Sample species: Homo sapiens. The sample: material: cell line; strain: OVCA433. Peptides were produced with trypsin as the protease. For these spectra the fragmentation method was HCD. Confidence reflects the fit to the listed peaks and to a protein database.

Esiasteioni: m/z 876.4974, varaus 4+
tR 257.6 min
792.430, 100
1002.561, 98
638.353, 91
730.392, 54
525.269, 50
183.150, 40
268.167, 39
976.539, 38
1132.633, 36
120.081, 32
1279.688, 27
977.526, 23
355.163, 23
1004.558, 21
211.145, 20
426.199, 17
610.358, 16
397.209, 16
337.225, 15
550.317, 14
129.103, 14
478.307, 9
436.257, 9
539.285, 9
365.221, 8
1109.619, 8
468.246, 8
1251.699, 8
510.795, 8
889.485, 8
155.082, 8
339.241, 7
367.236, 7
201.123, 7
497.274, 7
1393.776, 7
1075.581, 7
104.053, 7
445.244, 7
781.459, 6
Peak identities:
120.081  Imm-F
129.103  y1-H2O
155.082  internal PG
183.150  a2
211.145  b2
268.167  internal AVP
355.163  internal PAGE
365.221  internal PGPL
367.236  internal PLGV
397.209  y3
426.199  internal PAGEA
468.246  b5
478.307  internal PLPLG
525.269  internal PAGEAV
539.285  b6
610.358  a7
638.353  b7
730.392  y6
792.430  b9
889.485  b10
976.539  y8
1002.561  b11
1279.688  y11
Call: IPAGEAVPGPLPLGVSVIDASVALFGVVFPHVSYK
ID confidence: very likely
Other possibilities: none
Explained intensity: 79% | Protein match: HEAT repeat-containing protein 5B (HEATR5B, Q9P2D3) | Position in protein: 764-798 | Protein's organism: Homo sapiens | Measured neutral mass: 3501.960 Da | Residues the ladder does not order: I1-P2, A3-E5, P8-G9, P12-L24, F25-V27, V28-F29, P30-V32, S33-K35